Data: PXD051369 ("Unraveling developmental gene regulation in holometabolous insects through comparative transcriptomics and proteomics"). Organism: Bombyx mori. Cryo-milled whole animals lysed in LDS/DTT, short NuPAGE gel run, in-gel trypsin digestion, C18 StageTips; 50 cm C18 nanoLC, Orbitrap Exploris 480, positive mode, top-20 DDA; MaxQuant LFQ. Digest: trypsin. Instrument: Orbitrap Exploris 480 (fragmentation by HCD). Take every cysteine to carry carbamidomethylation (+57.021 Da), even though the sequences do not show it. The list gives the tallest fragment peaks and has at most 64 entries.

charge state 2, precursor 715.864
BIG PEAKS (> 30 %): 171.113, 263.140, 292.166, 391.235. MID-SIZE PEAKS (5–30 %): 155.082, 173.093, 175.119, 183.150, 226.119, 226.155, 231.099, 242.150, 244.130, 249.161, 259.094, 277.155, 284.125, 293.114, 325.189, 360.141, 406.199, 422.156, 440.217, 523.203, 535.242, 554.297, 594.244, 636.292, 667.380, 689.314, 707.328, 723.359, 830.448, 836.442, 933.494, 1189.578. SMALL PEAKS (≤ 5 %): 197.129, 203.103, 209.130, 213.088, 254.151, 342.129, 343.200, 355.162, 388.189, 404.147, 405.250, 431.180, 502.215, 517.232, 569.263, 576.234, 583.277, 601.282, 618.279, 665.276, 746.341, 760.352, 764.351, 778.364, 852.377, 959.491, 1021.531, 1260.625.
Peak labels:
y2 +PF: 263.140
y3 +K: 391.235
y4 +Y: 554.297
y5 +L: 667.380
y6 +Y: 830.448
y7 +E: 959.491
y9 +TE: 1189.578
y10 +A: 1260.625
b2 +VA: 171.113
b3 +A: 242.150
b4 +T: 343.200
b6 +EE: 601.282
b7 +Y: 764.351
b4-18: 325.189
b6-18: 583.277
b7-18: 746.341
AT-18 internal: 155.082
AT internal: 173.093
TE-28 internal: 203.103
TE-18 internal: 213.088
AAT-18 internal: 226.119
KP internal: 226.155
TE internal: 231.099
AAT internal: 244.130
YL-28 internal: 249.161
EE internal: 259.094
YL internal: 277.155
YK internal: 292.166
EY internal: 293.114
TEE-18 internal: 342.129
TEE internal: 360.141
EYL-18 internal: 388.189
EEY-18 internal: 404.147
LYK internal: 405.250
EYL internal: 406.199
EEY internal: 422.156
ATEE internal: 431.180
YLY internal: 440.217
TEEY internal: 523.203
EEYL internal: 535.242
EYLY internal: 569.263
Likeliest peptide: VAATEEYLYKPF
Probability: 99%
Chemical formula: C69H99N13O20; Calculated mass: 1429.7129 Da; Explained intensity: 78%; Bonds covered: 9 of 11; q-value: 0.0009; Measured neutral mass: 1429.713 Da; Cleavage: one end was not made by the enzyme; Order not shown by the fragments: V1-A2, P11-F12